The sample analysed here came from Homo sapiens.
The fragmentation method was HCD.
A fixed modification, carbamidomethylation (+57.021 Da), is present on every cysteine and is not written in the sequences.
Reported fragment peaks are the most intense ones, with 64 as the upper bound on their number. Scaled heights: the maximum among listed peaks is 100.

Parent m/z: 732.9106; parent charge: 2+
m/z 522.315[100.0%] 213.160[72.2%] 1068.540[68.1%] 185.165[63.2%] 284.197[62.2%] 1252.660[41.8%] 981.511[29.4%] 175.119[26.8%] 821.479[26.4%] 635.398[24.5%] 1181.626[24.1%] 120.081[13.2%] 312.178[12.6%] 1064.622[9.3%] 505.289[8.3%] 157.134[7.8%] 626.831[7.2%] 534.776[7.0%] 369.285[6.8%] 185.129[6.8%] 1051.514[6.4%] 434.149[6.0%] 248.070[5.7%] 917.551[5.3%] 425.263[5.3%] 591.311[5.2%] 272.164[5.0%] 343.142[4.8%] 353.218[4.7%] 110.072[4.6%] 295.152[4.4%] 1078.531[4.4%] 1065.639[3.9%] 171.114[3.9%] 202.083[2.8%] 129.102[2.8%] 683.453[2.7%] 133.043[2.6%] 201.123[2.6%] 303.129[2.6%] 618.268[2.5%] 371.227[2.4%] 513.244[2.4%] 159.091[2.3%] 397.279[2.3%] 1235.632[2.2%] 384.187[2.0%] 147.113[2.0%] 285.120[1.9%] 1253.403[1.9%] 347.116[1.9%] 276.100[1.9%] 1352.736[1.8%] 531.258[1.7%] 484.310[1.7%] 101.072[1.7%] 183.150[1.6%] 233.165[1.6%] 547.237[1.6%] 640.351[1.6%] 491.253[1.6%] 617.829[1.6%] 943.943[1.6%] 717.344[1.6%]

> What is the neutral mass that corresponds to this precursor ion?
Applying (m/z − 1.00728) × 2 yields 1463.807 Da.

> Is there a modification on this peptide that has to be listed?
No modifications to list.

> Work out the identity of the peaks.
y1 = 175.119 | y2 = 312.178 | y3 = 425.263 | y4 = 522.315 | y5 = 635.398 | y6 = 821.479 | y7 = 981.511 | y7^2 = 491.253 | y8 = 1068.540 | y8^2 = 534.776 | y9 = 1181.626 | y9^2 = 591.311 | y10 = 1252.660 | y10^2 = 626.831 | b2 = 213.160 | b3 = 284.197 | b4 = 397.279 | b5 = 484.310 | y2-NH3 = 295.152 | y4-NH3 = 505.289 | y8-NH3 = 1051.514 | y10-NH3 = 1235.632 | y10-H2O^2 = 617.829 | a2 = 185.165 | a4 = 369.285 | AL-CO internal = 157.134 | VA internal = 171.114 | AL internal = 185.129 | LS internal = 201.123 | SC internal = 248.070 | CW internal = 347.116 | VALS internal = 371.227 | SCW internal = 434.149 | LSCW internal = 547.237 | imm(H) = 110.072 | imm(C(cam)) = 133.043 | imm(W) = 159.091

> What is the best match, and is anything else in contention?
IVALSCWLPLHR
Match probability: 99%

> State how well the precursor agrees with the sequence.
The m/z calculates to 732.9108, so the error is -0.3 ppm.

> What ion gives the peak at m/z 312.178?
m/z 312.178, ion y2, the last 2 residues (HR), charge 1+.